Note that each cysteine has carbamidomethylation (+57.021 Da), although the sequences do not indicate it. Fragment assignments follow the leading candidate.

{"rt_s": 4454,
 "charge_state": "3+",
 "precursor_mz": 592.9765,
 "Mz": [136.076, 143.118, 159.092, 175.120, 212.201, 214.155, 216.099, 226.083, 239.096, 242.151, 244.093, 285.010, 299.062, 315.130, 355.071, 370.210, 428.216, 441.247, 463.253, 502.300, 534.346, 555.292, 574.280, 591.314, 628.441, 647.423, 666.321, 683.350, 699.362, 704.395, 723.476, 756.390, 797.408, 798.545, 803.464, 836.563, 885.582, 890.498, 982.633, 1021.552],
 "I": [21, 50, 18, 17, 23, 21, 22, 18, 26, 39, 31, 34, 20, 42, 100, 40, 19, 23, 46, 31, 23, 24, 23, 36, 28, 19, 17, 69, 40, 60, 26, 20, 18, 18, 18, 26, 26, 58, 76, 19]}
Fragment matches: y5+ at 463.253 | y6+ at 591.314 | y7+ at 704.395 | y8+ at 803.464 | y9+ at 890.498 | b2+ at 244.093 | b3+ at 315.130 | b4+ at 428.216 | b7+ at 756.390 | y6-NH3+ at 574.280 | b2-H2O+ at 226.083 | a2+ at 216.099 | int IQGA at 370.210
Top hit: NEAISQLMSVIQGATSK [99%]
Modifications: none; Calculated monoisotopic mass: 1775.9087 Da; Precursor mass error: -0.6 ppm; Matched intensity: 34%; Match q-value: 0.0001; From protein: Large ribosomal subunit protein uL10 (rplJ, Q889Y0); Position in protein: 133-149; Neutral mass: 1775.908 Da; Residues the ladder does not order: N1-E2, S5-L7, G13-K17

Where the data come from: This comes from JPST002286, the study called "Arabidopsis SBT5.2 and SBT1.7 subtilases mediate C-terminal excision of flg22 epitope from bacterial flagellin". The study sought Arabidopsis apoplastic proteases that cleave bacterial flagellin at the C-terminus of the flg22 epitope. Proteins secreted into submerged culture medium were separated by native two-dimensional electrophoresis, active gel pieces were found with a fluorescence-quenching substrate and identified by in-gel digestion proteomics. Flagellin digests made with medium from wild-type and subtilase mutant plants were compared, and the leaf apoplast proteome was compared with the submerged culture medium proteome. Conditions of this sample: organism: Arabidopsis thaliana; strain: Columbia; material: submerged culture medium; genotype: wild type; medium: B5 liquid medium with 1% sucrose; extract: Lys-C/trypsin digest. Protein digestion was performed with trypsin. Precursors were fragmented using HCD; instrument: Q Exactive.